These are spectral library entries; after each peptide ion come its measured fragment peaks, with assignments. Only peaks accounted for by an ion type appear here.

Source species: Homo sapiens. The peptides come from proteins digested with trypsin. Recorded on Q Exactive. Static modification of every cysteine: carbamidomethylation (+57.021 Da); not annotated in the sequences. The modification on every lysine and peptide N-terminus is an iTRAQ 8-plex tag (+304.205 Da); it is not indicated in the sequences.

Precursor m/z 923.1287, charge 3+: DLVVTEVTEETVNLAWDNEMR
<peaks>
102.06,353 = immonium E
173.13,180 = internal VT-CO
175.12,440 = y(1)+
183.11,293 = internal VT-H2O
201.12,269 = internal VT
203.10,238 = internal TE-CO
213.09,283 = internal TE-H2O
214.12,146 = internal VN
228.13,115 = internal NL
231.10,529 = internal TE
241.08,125 = internal EE-H2O
259.09,260 = internal EE
306.16,357 = y(2)+
420.24,455 = b(1)+
533.32,478 = b(2)+
549.25,552 = y(4)+
632.39,1000 = b(3)+
664.27,264 = y(5)+
731.46,714 = b(4)+
814.50,206 = b(5)-H2O+
832.51,190 = b(5)+
850.35,563 = y(6)+
921.39,749 = y(7)+
943.53,157 = b(6)-H2O+
961.55,755 = b(6)+
1034.48,251 = y(8)+
1060.61,446 = b(7)+
1143.65,115 = b(8)-H2O+
1148.51,337 = y(9)+
1161.67,103 = b(8)+
1247.57,108 = y(10)+
</peaks>
Probability correct: 0.99

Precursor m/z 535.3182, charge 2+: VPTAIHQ
<peaks>
110.07,1000 = immonium H
130.05,93 = y(1)-NH3+
147.08,156 = y(1)+
252.13,58 = internal PTA-H2O
266.13,60 = y(2)-H2O+
270.15,59 = internal PTA
284.14,340 = y(2)+
376.28,104 = a(1)+
404.28,862 = b(1)+
520.29,53 = internal PTAIH
584.37,54 = b(3)-H2O+
602.38,51 = b(3)+
666.35,62 = y(6)+
673.42,147 = b(4)+
786.50,74 = b(5)+
</peaks>
Probability correct: 0.95

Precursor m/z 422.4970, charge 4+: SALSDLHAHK
<peaks>
110.07,1000 = immonium H
181.11,105 = internal HA-CO
209.10,245 = internal HA
223.16,57 = internal LH-CO
251.15,145 = internal LH
294.69,96 = y(2)++
305.21,126 = tag ion
322.19,93 = internal LHA
330.21,63 = y(3)++
364.24,43 = a(1)+
366.18,76 = internal DLH
392.24,453 = b(1)+
398.74,159 = y(4)++
435.28,144 = a(2)+
445.27,218 = b(2)-H2O+
451.31,394 = y(1)+
453.21,138 = internal SDLH
455.28,109 = y(5)++
463.28,516 = b(2)+
512.80,37 = y(6)++
556.31,123 = y(7)++
576.36,45 = b(3)+
588.37,378 = y(2)+
659.41,249 = y(3)+
796.47,39 = y(4)+
</peaks>
Probability correct: 0.99

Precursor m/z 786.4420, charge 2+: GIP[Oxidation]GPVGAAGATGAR
<peaks>
112.09,18 = immonium R-NH3
158.09,30 = y(1)-NH3+
171.08,19 = internal P[Oxidation]G
175.12,74 = y(1)+
286.15,20 = y(3)-NH3+
305.21,31 = tag ion
362.23,1000 = b(1)+
367.20,38 = internal P[Oxidation]GPV
424.22,22 = internal P[Oxidation]GPVG
447.32,399 = a(2)+
475.32,339 = b(2)+
495.26,41 = internal P[Oxidation]GPVGA
532.29,23 = y(6)+
588.36,11 = b(3)+
603.32,33 = y(7)+
645.39,23 = b(4)+
674.36,19 = y(8)+
731.38,73 = y(9)+
927.50,36 = y(11)+
984.53,56 = y(12)+
1079.55,23 = y(13)-H2O+
1080.55,58 = y(13)-NH3+
1097.57,779 = y(13)+
1210.66,34 = y(14)+
</peaks>
Probability correct: 0.90